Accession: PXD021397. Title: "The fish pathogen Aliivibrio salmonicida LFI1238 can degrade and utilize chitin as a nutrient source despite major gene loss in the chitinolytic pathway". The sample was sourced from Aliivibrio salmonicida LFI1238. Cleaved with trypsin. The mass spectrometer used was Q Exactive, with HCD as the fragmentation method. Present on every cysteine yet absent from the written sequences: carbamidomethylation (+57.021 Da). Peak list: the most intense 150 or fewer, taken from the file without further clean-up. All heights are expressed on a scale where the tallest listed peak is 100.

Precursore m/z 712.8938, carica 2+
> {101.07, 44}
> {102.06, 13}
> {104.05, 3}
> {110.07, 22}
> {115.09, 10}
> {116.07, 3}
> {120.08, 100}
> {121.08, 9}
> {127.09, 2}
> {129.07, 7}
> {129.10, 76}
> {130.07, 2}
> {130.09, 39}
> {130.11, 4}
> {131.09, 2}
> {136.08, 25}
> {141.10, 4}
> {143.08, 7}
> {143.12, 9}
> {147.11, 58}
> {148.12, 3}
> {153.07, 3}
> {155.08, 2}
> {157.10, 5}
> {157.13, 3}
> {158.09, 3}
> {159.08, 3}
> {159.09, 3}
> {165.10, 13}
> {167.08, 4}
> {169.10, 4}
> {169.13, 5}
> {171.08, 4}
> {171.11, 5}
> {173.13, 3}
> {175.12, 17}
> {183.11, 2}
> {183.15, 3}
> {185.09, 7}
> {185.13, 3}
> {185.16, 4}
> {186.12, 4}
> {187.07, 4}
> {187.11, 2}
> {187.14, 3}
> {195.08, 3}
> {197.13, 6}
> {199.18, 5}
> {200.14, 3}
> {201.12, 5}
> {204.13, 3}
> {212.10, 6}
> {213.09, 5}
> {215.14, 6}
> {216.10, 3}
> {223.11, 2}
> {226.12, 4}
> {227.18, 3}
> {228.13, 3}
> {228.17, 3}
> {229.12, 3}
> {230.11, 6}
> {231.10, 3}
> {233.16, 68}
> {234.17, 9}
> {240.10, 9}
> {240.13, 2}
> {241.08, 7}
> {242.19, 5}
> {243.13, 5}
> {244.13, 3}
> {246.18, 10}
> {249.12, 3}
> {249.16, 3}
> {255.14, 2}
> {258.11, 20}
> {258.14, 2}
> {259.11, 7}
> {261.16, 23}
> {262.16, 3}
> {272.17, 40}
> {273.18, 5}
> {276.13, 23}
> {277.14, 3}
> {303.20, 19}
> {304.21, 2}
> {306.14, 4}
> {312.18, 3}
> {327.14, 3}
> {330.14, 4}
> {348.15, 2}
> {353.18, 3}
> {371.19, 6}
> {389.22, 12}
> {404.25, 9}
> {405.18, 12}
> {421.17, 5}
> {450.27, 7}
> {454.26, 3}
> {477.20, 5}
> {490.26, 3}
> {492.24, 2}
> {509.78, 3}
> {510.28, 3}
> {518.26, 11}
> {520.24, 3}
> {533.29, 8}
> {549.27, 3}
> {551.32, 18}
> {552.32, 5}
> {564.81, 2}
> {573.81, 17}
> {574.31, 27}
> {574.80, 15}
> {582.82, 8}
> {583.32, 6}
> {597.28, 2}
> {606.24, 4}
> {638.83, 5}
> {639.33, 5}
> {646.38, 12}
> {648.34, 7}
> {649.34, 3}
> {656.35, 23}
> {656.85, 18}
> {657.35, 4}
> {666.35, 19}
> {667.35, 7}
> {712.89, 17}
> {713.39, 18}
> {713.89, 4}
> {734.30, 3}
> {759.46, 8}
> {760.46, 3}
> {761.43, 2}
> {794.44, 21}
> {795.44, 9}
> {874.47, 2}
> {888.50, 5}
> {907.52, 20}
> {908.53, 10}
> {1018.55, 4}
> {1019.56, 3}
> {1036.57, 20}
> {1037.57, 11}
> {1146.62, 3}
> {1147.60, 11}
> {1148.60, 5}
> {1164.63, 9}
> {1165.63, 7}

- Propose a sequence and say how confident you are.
  IFQELKDTFGVK
Est. probability: 99%

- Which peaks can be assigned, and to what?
  101.07 → imm. Q
102.06 → imm. E
120.08 → imm. F
121.08 → imm. F M+1
129.10 → y1-H2O
130.09 → y1-NH3
130.11 → y1-H2O M+1
131.09 → y1-NH3 M+1
147.11 → y1
148.12 → y1 M+1
157.10 → internal GV
215.14 → internal EL-CO
228.17 → y2-H2O
230.11 → internal QE-CO
233.16 → a2
234.17 → a2 M+1
240.10 → internal QE-H2O
242.19 → internal LK
243.13 → internal EL
244.13 → internal KD
246.18 → y2
249.12 → internal TF
258.11 → internal QE
261.16 → b2
262.16 → b2 M+1
276.13 → internal FQ
277.14 → internal FQ M+1
303.20 → y3
304.21 → y3 M+1
306.14 → internal TFG
353.18 → internal QEL-H2O
371.19 → internal QEL
389.22 → b3
405.18 → internal FQE
421.17 → internal DTFG
450.27 → y4
454.26 → y8++
490.26 → a4
492.24 → internal KDTF
509.78 → y9-H2O++
510.28 → y9-H2O++ M+1
518.26 → b4
551.32 → y5
552.32 → y5 M+1
573.81 → y10-H2O++
574.31 → y10-NH3++
574.80 → y10-NH3++ M+1
582.82 → y10++
583.32 → y10++ M+1
648.34 → y6-H2O
649.34 → y6-H2O M+1
656.35 → y11++
656.85 → y11++ M+1
657.35 → y11++ M+2
666.35 → y6
667.35 → y6 M+1
712.89 → precursor++
713.39 → precursor++ M+1
713.89 → precursor++ M+2
794.44 → y7
795.44 → y7 M+1
874.47 → b7
907.52 → y8
908.53 → y8 M+1
1018.55 → y9-H2O
1019.56 → y9-H2O M+1
1036.57 → y9
1037.57 → y9 M+1
1146.62 → y10-H2O
1147.60 → y10-NH3
1148.60 → y10-NH3 M+1
1164.63 → y10
1165.63 → y10 M+1